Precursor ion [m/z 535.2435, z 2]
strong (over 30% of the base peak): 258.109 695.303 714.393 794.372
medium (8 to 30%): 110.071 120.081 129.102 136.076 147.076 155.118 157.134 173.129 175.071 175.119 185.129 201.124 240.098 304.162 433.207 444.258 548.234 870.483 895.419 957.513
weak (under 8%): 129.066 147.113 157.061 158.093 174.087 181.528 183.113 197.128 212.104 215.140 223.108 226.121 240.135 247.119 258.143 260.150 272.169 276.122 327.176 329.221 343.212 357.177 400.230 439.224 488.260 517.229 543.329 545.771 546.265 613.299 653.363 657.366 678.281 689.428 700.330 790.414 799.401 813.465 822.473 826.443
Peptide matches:
* SSTVFDEER - 99%
PTMs: none
Molecular formula: C44H68N12O19
Calculated mass: 1068.4724 Da
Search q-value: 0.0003
Species: Drosophila melanogaster
Measured neutral mass: 1068.472 Da
Order not fixed by the main ion series: none
Fragment annotation: 120.08 imm. F | 147.08 a2 | 157.06 b2-18 | 158.09 y1-17 | 173.13 int TV-28 | 175.07 b2 | 175.12 y1 | 183.11 int TV-18 | 201.12 int TV | 258.11 b3-18 | 276.12 b3 | 304.16 y2 | 357.18 b4-18 | 433.21 y3 | 548.23 y4 | 678.28 y5-17 | 695.30 y5 | 794.37 y6 | 895.42 y7

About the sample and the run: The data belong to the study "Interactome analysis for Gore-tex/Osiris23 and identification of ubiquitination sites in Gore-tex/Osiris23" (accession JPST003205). The biological material was derived from Drosophila melanogaster. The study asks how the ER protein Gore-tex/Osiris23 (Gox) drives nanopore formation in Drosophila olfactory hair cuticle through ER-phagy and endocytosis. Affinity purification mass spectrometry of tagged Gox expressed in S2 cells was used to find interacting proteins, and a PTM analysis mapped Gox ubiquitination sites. Recorded for this sample: strain: Schneider 2 (S2) cells; material: cultured cells; medium: Sf-900II serum-free medium. Protease used: trypsin.